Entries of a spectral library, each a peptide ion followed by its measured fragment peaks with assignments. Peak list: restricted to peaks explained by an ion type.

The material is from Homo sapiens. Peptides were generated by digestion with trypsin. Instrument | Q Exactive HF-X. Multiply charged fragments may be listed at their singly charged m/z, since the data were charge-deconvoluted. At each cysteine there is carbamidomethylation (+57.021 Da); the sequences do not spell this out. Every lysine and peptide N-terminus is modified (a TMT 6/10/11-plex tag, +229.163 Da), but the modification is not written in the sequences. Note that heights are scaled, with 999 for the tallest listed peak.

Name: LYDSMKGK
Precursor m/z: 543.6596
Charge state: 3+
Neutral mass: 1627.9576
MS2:
136.0757;35[Y immonium]  230.1700;343[cleaved tag]  315.2588;56[a1]  343.2538;69[b1]  376.2756;59[y1]
433.2970;64[y2]  504.8173;145[y5++]  593.3499;15[a3]  621.3446;118[b3]  708.3755;17[b4]
1123.6549;42[y6]  1196.6746;17[b6]  1286.7192;101[y7]  1628.9641;999[precursor]
Posterior probability: 99%

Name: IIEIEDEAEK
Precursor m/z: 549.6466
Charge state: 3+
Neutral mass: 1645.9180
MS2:
102.0548;446[E immonium]  173.0920;53[internal EA-CO]  183.0763;38[internal EA-H2O]  201.0869;43[internal EA]  215.1387;32[internal IE-CO]
217.0818;106[internal ED-CO]  227.0661;130[internal ED-H2O]  230.1699;519[cleaved tag]  243.1337;44[internal IE]  244.1574;50[y2-H2O++]
245.0767;231[internal ED]  315.2588;115[a1]  343.2537;264[b1]  358.1607;30[internal IED]  376.2753;690[y1]
428.3437;26[a2]  456.3383;260[b2]  487.3075;142[y2-H2O]  505.3182;532[y2]  557.3860;97[a3]
576.3555;370[y3]  585.3810;999[b3]  670.4692;50[a4]  680.4549;29[b4-H2O]  687.3863;50[y4-H2O]
698.4653;352[b4]  705.3983;74[y4]  820.4252;86[y5]  827.5087;136[b5]  942.5334;264[b6]
1071.5765;34[b7]
Posterior probability: 99%

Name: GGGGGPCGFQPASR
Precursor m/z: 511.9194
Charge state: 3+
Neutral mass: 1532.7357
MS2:
101.0709;51[Q immonium]  112.0868;49[R-NH3 immonium]  120.0807;260[F immonium]  133.0429;37[C(cam) immonium]  141.1022;47[internal PA-CO]
158.0924;83[y1-NH3]  169.0970;52[internal PA]  175.1189;365[y1]  215.6242;35[y4++]  230.1700;290[cleaved tag]
245.1241;67[y2-NH3]  270.6482;38[y5-H2O++]  333.1879;74[y3]  344.2130;89[b2]  401.2350;39[b3]
413.2143;117[y4-NH3]  430.2406;416[y4]  458.2555;188[b4]  487.2824;129[a5]  515.2775;999[b5]
540.2896;37[y5-H2O]  541.2725;57[y5-NH3]  558.2995;91[y5]  705.3664;65[y6]  744.3653;76[a7]
762.3882;179[y7]  772.3605;87[b7]  829.3822;115[b8]  922.4207;93[y8]
Posterior probability: 99%